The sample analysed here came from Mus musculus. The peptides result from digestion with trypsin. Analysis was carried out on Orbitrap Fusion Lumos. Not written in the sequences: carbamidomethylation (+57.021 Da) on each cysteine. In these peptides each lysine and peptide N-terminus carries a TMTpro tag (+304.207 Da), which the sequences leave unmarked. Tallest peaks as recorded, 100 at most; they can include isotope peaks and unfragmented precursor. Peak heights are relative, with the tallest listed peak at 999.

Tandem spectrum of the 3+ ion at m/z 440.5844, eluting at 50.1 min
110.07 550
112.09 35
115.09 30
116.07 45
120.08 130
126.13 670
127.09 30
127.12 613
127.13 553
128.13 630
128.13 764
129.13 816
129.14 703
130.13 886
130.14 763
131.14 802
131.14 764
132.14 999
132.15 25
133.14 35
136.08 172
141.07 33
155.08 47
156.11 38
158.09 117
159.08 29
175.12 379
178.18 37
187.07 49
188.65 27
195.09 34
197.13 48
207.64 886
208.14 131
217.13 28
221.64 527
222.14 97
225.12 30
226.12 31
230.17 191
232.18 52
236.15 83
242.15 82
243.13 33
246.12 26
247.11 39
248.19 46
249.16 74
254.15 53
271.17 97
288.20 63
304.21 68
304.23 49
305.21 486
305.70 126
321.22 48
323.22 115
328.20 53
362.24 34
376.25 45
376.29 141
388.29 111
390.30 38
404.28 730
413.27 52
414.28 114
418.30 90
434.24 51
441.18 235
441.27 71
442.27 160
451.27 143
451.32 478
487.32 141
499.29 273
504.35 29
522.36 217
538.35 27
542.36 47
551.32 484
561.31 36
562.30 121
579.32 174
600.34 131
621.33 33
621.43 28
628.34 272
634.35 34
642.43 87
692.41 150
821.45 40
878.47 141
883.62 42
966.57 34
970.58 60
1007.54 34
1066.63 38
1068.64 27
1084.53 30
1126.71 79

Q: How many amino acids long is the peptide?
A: 8 residues long.

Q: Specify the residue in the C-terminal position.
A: Arginine (R).

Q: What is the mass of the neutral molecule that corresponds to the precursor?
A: First m/z − 1.00728, then × 3: 1318.731 Da.

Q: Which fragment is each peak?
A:
| m/z | ion |
|---|---|
| 132.14 | reporter ion |
| 130.13 | reporter ion |
| 129.13 | reporter ion |
| 131.14 | reporter ion |
| 128.13 | reporter ion |
| 131.14 | reporter ion |
| 130.14 | reporter ion |
| 129.14 | reporter ion |
| 126.13 | reporter ion |
| 128.13 | reporter ion |
| 127.12 | reporter ion |
| 127.13 | reporter ion |
| 110.07 | imm. H |
| 221.64 | b1 2+ |
| 305.21 | intact tag |
| 175.12 | y1 |
| 499.29 | b2 |
| 628.34 | b3 |
| 579.32 | y4 |
| 136.08 | imm. Y |
| 442.27 | b1 |
| 692.41 | y5 |
| 451.27 | y3 |
| 878.47 | y7 |
| 600.34 | a3 |
| 562.30 | y4-NH3 |
| 158.09 | y1-NH3 |
| 414.28 | a1 |
| 271.17 | y2-NH3 |
| 222.14 | b1 2+ isotope |
| 288.20 | y2 |
| 434.24 | y3-NH3 |
| 821.45 | y6 |
| 561.31 | y4-H2O |
| 133.14 | reporter ion |
| 112.09 | imm. R-NH3 |
| 132.15 | reporter ion |

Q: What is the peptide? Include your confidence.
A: HGELQYLR (prob. 0.99)

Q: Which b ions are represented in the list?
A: b1, b2 and b3.